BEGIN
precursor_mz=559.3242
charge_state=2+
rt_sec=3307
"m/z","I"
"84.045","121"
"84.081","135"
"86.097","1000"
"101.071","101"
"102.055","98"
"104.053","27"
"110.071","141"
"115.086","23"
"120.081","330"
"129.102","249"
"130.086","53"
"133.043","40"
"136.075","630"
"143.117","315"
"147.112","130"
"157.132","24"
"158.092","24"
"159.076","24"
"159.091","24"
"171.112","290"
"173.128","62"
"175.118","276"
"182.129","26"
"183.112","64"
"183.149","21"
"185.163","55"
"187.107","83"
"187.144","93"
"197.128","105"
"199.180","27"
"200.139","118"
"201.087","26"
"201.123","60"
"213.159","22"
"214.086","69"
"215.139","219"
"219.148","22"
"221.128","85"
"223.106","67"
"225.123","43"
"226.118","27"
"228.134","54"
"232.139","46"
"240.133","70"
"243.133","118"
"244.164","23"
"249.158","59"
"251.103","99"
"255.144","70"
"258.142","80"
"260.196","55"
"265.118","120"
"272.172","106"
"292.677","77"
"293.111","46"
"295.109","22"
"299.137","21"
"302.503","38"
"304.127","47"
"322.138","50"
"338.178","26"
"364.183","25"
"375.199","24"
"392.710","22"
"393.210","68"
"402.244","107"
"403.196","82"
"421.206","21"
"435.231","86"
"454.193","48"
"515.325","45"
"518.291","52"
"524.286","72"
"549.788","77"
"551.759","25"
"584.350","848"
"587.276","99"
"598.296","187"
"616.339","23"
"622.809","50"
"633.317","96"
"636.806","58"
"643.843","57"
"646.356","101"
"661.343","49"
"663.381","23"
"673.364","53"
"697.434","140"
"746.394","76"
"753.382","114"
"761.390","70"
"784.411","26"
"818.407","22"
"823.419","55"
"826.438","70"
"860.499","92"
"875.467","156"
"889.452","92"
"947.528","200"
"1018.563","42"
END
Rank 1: VASYIPQLAR
Estimated probability: 99%
Elemental formula: C51H84N14O14; Explained intensity: 48%; Backbone bonds with an ion: 6 of 9; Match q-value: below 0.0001; Precursor neutral mass: 1116.634 Da; Stretches of unproven order: P6-A9
Fragment ions: 84.045 Q-NH3 immonium; 86.097 L/I immonium; 101.071 Q immonium; 136.075 Y immonium; 143.117 a2; 158.092 y1-NH3; 159.076 AS internal; 171.112 b2; 175.118 y1; 223.106 SY-CO internal; 226.118 PQ internal; 240.133 b3-H2O; 251.103 SY internal; 258.142 b3; 292.677 y5^2; 304.127 ASY-H2O internal; 322.138 ASY internal; 364.183 SYI internal; 393.210 a4; 403.196 b4-H2O; 421.206 b4; 584.350 y5; 697.434 y6; 860.499 y7; 947.528 y8; 1018.563 y9

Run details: The analysed material came from Nasonia vitripennis. Enzyme used for proteolysis: trypsin. Acquired on Q Exactive HF.